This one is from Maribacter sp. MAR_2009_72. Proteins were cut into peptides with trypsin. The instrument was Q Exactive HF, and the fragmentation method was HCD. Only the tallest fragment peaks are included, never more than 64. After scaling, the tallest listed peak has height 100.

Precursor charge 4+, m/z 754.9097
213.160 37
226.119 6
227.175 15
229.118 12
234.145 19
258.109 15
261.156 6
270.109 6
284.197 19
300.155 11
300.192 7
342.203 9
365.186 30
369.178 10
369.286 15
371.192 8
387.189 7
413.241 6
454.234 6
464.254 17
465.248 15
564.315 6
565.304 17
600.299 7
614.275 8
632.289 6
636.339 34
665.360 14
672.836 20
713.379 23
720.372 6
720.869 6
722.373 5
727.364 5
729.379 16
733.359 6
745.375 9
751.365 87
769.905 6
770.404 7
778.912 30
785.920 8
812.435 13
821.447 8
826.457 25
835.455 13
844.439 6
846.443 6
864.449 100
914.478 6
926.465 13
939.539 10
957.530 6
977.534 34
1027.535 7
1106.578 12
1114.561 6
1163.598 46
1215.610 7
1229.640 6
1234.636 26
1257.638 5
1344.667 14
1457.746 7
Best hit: LVSN(+0.98)GATSILKENIDLLAGEIIDATVMSK
Probability: 0.90
Next best: -
Formula: C131H226N32O46S
Theoretical neutral mass: 3015.6050 Da
Explained intensity: 69%
Bond coverage: 17 of 28
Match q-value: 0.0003
Ion assignments:
  864.45 y_8
  751.37 y_7
  1163.60 y_11
  213.16 b_2
  977.53 y_9
  636.34 y_6
  778.91 b_15 2+
  365.19 y_3
  1234.64 y_12
  826.46 b_16-H2O 2+
  234.15 y_2
  464.25 y_4
  565.30 y_5
  227.18 internal IL
  258.11 internal AGE
  665.36 y_13-H2O 2+
  835.46 b_16 2+
  1106.58 y_10
  229.12 internal ID
  300.16 internal GEI
  342.20 internal IDL
  371.19 internal LAGE
  300.19 b_3
  387.19 internal DATV
  770.40 b_15-NH3 2+
  454.23 b_5-H2O
  844.44 b_9
  846.44 y_8-H2O
  957.53 b_10
  733.36 y_7-H2O
  413.24 internal DLLA
  769.91 b_15-H2O 2+